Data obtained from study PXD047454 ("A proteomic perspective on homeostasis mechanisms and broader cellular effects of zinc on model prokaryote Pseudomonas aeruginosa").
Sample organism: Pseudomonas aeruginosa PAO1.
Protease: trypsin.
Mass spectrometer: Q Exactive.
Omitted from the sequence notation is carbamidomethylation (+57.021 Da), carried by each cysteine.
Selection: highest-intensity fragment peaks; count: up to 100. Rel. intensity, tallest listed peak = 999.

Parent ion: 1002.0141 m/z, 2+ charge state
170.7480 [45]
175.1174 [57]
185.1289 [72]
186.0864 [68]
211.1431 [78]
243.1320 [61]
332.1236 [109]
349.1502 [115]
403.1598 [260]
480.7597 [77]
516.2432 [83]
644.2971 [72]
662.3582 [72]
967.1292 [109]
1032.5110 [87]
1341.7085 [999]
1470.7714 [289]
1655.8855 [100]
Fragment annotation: 175.1174 is y1 +R | 1032.5110 is y9 | 1341.7085 is y12 +PLV | 1470.7714 is y13 +E | 186.0864 is b2 +QG | 349.1502 is b3 +Y | 662.3582 is y12-H2O(2+) | 332.1236 is b3-NH3 | 403.1598 is b4-NH3 | 516.2432 is b5-NH3 | 644.2971 is b6-H2O | 185.1289 is internal AL | 211.1431 is internal PL | 243.1320 is internal LE
What it could be:
- QGYALEPLVEALAACIER (0.90)
Mods: only the fixed ones
Intensity explained: 88%
Bond coverage: 6 of 17
Protein match: L-cysteine desulfhydrase Cds1 (cds1, Q9I4R3)
Location: 335-352
Organism: Pseudomonas aeruginosa
Neutral mass: 2002.014 Da
Residues whose order the peaks leave open: Q1-G2, A4-L5, P7-V9, E10-E17